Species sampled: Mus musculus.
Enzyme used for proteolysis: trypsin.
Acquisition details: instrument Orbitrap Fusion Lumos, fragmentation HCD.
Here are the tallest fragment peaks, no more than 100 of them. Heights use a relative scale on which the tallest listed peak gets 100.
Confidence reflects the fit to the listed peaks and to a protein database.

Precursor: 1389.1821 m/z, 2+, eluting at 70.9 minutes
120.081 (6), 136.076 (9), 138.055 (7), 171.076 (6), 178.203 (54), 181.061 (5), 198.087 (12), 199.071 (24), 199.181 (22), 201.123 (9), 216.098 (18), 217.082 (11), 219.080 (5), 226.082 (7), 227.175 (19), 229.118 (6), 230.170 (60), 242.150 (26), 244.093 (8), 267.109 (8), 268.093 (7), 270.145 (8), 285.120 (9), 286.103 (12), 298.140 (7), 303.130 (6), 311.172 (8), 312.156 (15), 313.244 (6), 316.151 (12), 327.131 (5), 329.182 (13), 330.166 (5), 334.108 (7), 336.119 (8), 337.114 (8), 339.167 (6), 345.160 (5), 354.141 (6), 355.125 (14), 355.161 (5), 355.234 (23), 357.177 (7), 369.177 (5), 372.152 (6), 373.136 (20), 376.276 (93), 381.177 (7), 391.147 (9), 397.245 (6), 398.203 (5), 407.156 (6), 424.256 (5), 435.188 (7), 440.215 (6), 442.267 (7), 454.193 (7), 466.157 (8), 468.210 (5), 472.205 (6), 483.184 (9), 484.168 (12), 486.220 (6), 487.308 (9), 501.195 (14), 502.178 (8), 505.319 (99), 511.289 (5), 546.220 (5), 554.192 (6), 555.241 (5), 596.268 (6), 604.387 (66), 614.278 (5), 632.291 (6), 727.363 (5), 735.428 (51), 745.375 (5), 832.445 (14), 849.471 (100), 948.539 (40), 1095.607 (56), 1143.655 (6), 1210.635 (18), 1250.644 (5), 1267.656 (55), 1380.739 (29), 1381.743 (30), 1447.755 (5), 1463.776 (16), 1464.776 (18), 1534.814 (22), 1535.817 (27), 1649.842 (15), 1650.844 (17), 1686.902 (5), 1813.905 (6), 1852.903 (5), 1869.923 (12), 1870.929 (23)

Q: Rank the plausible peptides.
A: ILQSSSEVGYDAM(+15.99)LGDFVNMVEK(+229.16) (confidence 0.99)

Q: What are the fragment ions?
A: 849.47 y5, 505.32 y2, 376.28 y1, 604.39 y3, 230.17 cleaved tag, 1095.61 y7, 1267.66 y9, 735.43 y4, 948.54 y6, 1381.74 y10 iso1, 1380.74 y10, 1535.82 y12-CH4SO iso1, 242.15 internal-LQ, 199.07 internal-SE-H2O, 355.23 b3, 1870.93 y15-CH4SO iso1, 1534.81 y12-CH4SO, 199.18 a2, 227.18 b2, 216.10 internal-QS, 1210.64 y8, 1464.78 y11-CH4SO iso1, 1650.84 y13-CH4SO iso1, 1463.78 y11-CH4SO, 1649.84 y13-CH4SO, 832.45 y5-NH3, 329.18 internal-LQS, 1869.92 y15-CH4SO, 198.09 internal-QS-H2O, 316.15 internal-SEV, 217.08 internal-SE, 201.12 internal-EV-CO, 285.12 internal-QSS-H2O, 487.31 y2-H2O, 136.08 immonium Y, 391.15 internal-SSSE, 311.17 internal-LQS-H2O, 336.12 internal-GYD, 442.27 b4, 334.11 internal-DAM(+15.99), 298.14 internal-SEV-H2O, 435.19 internal-VGYD, 407.16 internal-GYDA, 229.12 internal-EV, 303.13 internal-QSS, 120.08 immonium F, 424.26 b4-H2O, 345.16 internal-VNM, 219.08 internal-AM(+15.99), 745.38 b7, 511.29 b5-H2O, 727.36 b7-H2O